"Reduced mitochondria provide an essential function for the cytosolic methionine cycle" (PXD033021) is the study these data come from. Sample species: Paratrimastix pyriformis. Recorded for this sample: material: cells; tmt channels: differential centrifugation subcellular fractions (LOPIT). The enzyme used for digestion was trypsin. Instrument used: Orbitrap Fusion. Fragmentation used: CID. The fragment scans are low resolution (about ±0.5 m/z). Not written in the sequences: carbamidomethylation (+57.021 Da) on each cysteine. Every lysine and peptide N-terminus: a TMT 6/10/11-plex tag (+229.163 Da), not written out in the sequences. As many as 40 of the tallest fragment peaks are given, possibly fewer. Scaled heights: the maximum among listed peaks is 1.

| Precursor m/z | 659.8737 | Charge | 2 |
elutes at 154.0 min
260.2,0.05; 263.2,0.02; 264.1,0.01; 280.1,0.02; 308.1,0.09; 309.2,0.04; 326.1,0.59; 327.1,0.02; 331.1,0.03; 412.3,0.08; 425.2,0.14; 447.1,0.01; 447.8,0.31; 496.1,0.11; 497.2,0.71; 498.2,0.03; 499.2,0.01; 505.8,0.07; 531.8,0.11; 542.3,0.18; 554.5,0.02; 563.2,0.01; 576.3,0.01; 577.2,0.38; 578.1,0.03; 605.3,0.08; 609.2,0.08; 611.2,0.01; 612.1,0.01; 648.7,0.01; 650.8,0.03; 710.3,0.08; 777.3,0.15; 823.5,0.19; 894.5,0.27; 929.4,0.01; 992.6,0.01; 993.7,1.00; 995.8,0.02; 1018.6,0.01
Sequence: AAGLPALAVCF
Assignment confidence: confident
PTMs: only the fixed ones | Calculated monoisotopic mass: 1317.7318 Da | Backbone bonds with an ion: 5 of 10 | Species: Paratrimastix pyriformis | Specificity: one end was not made by the enzyme
Ion assignments:
308.1 → y2-H2O
326.1 → y2
425.2 → y3
496.1 → y4
542.3 → b4
609.2 → y5
650.8 → precursor-H2O++
710.3 → b6
777.3 → y7
823.5 → b7
894.5 → b8
993.7 → b9